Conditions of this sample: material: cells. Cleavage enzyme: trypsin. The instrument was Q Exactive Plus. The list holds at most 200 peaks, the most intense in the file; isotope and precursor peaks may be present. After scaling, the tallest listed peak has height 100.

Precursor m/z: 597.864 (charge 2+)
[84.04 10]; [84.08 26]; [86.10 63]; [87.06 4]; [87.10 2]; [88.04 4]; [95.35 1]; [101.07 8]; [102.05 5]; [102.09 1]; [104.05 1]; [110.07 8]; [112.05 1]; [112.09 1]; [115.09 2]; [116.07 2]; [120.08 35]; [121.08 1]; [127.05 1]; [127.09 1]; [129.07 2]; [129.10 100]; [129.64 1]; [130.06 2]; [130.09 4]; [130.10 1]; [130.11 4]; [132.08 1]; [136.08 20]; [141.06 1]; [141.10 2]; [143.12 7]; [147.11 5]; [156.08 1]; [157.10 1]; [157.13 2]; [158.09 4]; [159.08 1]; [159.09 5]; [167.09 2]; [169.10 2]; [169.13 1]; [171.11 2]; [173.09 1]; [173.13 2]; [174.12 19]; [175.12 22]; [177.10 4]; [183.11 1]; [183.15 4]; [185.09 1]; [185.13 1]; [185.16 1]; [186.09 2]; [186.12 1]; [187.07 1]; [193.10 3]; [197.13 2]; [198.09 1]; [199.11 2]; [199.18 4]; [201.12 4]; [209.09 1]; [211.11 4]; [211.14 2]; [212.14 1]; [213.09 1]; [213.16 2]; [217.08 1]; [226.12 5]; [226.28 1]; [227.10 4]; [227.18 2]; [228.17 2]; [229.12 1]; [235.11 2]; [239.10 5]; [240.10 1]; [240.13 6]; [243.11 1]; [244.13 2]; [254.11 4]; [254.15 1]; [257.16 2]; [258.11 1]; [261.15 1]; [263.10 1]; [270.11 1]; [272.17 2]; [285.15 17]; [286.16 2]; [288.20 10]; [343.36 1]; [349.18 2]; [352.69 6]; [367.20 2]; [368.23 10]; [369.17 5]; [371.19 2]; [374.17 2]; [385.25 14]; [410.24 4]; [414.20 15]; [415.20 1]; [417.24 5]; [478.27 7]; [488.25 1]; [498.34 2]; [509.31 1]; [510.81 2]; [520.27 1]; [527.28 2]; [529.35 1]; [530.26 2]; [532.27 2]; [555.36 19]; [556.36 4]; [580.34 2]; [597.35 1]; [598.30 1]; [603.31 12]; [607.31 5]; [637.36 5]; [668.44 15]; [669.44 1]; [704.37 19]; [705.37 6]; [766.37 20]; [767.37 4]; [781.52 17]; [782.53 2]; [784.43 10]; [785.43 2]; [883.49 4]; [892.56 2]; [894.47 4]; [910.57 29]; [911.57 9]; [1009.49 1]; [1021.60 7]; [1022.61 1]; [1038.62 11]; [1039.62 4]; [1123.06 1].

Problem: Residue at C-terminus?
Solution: R, that is, arginine.

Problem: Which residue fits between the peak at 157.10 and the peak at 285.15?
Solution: The residue mass of glutamine (Q) is 128.06, which matches the gap of 128.05.

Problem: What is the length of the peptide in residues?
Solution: It has 10 residues.

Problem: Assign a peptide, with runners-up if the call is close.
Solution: [+57.0215]-VQELLGIPIR
Estimated confidence: probable

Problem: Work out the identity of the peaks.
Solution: 84.04 Imm-E-H2O | 86.10 Imm-L/I | 87.10 Imm-L/I M+1 | 101.07 Imm-Q | 102.05 Imm-E | 112.09 Imm-R-NH3 | 129.10 a1 | 143.12 LG-CO internal | 157.10 b1 | 158.09 y1-NH3 | 171.11 LG internal | 175.12 y1 | 183.15 IP-CO internal | 199.18 LL-CO internal | 211.14 IP internal | 227.18 LL internal | 240.10 QE-H2O internal | 257.16 a2 | 258.11 QE internal | 285.15 b2 | 286.16 b2 M+1 | 288.20 y2 | 368.23 y3-NH3 | 371.19 QEL internal | 385.25 y3 | 414.20 b3 | 415.20 b3 M+1 | 498.34 y4 | 510.81 y9-H2O 2+ | 527.28 b4 | 555.36 y5 | 556.36 y5 M+1 | 668.44 y6 | 669.44 y6 M+1 | 781.52 y7 | 782.53 y7 M+1 | 892.56 y8-H2O | 910.57 y8 | 911.57 y8 M+1 | 1021.60 y9-NH3 | 1022.61 y9-NH3 M+1 | 1038.62 y9